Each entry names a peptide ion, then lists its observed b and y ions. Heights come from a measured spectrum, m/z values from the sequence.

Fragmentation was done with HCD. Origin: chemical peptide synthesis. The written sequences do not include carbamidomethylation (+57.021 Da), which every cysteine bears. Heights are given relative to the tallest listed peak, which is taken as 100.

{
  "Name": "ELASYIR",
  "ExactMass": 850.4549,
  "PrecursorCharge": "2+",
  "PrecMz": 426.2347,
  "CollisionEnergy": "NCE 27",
  "peak_mz": [609.336, 538.298, 451.266, 288.203, 175.119, 243.134, 305.171, 722.420, 269.653],
  "rel": [100, 75, 44, 21, 14, 9, 5, 3, 2],
  "ann": ["y5", "y4", "y3", "y2", "y1", "b2", "y5^2", "y6", "y4^2"]
}

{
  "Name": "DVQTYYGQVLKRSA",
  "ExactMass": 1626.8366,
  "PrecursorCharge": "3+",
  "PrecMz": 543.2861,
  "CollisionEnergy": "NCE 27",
  "peak_mz": [643.349, 707.378, 592.825, 511.293, 215.103, 429.761, 343.161, 858.516, 574.367, 333.188, 444.209, 461.283, 673.436, 1021.579, 648.335, 401.251],
  "rel": [100, 87, 38, 36, 27, 21, 11, 7, 5, 4, 4, 4, 3, 3, 2, 1],
  "ann": ["y11^2", "y12^2", "y10^2", "y9^2", "b2", "y8^2", "b3", "y8", "y5", "y3", "b4", "y4", "y6", "y9", "b11^2", "y7^2"]
}

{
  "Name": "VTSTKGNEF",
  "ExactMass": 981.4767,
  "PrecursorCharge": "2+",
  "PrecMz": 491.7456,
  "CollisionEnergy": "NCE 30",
  "peak_mz": [782.368, 883.416, 166.086, 201.123, 695.336, 817.405, 594.288],
  "rel": [100, 59, 50, 50, 16, 14, 13],
  "ann": ["y7", "y8", "y1", "b2", "y6", "b8", "y5"]
}

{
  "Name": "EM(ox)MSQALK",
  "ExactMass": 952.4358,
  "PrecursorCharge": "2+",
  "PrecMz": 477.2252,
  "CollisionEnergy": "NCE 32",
  "peak_mz": [677.365, 546.325, 147.113, 331.234, 260.197, 459.293, 277.085, 412.704, 339.186, 824.400],
  "rel": [100, 68, 37, 24, 23, 14, 10, 5, 2, 2],
  "ann": ["y6", "y5", "y1", "y3", "y2", "y4", "b2", "y7^2", "y6^2", "y7"]
}

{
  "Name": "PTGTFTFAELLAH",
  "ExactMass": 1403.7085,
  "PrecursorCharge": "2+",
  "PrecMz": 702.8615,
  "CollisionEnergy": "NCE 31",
  "peak_mz": [156.077, 227.114, 199.108, 901.478, 1206.615, 357.177, 800.430, 1048.546, 653.362, 340.198, 1307.663, 453.282, 256.129, 582.325, 952.441, 1065.525, 504.245, 605.293, 1149.594, 823.398, 752.361, 1178.609, 1249.646],
  "rel": [100, 50, 39, 29, 27, 24, 23, 22, 20, 19, 17, 15, 14, 11, 11, 9, 8, 6, 6, 5, 4, 3, 3],
  "ann": ["y1", "y2", "b2", "y8", "y11", "b4", "y7", "y9", "y6", "y3", "y12", "y4", "b3", "y5", "b9", "b10", "b5", "b6", "y10", "b8", "b7", "b11", "b12"]
}

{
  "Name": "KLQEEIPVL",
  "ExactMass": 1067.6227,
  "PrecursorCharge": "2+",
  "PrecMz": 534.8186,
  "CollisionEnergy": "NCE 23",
  "peak_mz": [741.414, 937.535, 328.223, 419.737, 132.102, 371.211, 628.330, 469.271, 231.170, 441.307, 838.467, 370.245],
  "rel": [100, 43, 41, 36, 21, 7, 7, 6, 2, 2, 2, 1],
  "ann": ["b6", "b8", "y3", "b7^2", "y1", "b6^2", "b5", "b8^2", "y2", "y4", "b7", "b3"]
}

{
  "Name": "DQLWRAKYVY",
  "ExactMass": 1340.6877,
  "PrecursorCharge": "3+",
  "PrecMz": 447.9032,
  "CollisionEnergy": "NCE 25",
  "peak_mz": [549.808, 493.266, 182.081, 244.093, 400.227, 580.814, 281.150, 613.838, 531.280, 572.308, 357.177, 643.345, 898.489],
  "rel": [100, 47, 36, 30, 9, 6, 5, 5, 4, 4, 3, 2, 1],
  "ann": ["y8^2", "y7^2", "y1", "b2", "y6^2", "b9^2", "y2", "y9^2", "b8^2", "y4", "b3", "y5", "b7"]
}

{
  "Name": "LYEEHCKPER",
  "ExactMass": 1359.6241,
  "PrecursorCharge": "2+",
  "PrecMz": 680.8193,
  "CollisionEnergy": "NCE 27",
  "peak_mz": [542.746, 624.277, 401.214, 826.399, 672.299, 689.340, 175.119, 960.424, 413.703, 1084.484, 1186.520, 277.155, 478.224, 529.309, 955.441, 832.329],
  "rel": [100, 96, 66, 51, 45, 45, 37, 34, 30, 30, 29, 27, 26, 23, 23, 22],
  "ann": ["y8^2", "y9^2", "y3", "y6", "b5", "y5", "y1", "b7", "y6^2", "y8", "b9", "b2", "y7^2", "y4", "y7", "b6"]
}